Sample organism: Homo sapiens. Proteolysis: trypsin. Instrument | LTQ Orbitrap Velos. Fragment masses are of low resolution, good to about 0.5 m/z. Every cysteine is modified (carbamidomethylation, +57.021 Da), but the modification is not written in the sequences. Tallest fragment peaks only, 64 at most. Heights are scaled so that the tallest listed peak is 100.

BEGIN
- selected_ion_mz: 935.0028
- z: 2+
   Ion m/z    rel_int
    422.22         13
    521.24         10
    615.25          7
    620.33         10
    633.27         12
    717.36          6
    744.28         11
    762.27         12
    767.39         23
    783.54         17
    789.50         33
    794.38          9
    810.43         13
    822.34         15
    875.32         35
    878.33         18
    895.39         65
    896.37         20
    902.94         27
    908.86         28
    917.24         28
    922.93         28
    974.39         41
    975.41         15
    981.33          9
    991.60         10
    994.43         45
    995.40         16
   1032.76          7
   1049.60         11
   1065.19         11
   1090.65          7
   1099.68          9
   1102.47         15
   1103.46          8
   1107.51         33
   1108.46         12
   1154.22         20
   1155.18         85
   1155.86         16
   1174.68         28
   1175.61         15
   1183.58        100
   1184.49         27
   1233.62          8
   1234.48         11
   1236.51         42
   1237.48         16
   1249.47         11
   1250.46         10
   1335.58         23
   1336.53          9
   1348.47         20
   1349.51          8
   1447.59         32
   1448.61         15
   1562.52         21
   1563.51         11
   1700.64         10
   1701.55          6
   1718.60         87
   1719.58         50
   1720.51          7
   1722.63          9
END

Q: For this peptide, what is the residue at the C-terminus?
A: Lysine [K].

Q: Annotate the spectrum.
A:
- 422.22: y4
- 521.24: y5
- 620.33: y6
- 767.39: y7
- 895.39: y8
- 994.43: y9
- 1107.51: y10
- 1236.51: y11
- 1335.58: y12
- 633.27: b6
- 762.27: b7
- 875.32: b8
- 974.39: b9
- 1102.47: b10
- 1249.47: b11
- 1348.47: b12
- 1447.59: b13
- 1562.52: b14
- 1718.60: b16
- 1090.65: y10-NH3
- 615.25: b6-H2O
- 744.28: b7-H2O
- 1700.64: b16-H2O
- 878.33: y8-NH3 or y16++
- 896.37: y8 isotope
- 975.41: b9 isotope
- 995.40: y9 isotope
- 1103.46: b10 isotope
- 1108.46: y10 isotope
- 1237.48: y11 isotope
- 1250.46: b11 isotope
- 1336.53: y12 isotope
- 1349.51: b12 isotope
- 1448.61: b13 isotope
- 1563.51: b14 isotope
- 1701.55: b16-H2O isotope
- 1719.58: b16 isotope

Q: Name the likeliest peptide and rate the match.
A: LGFSEVELVQM(+15.99)VVDGVK(+4.03) (firm)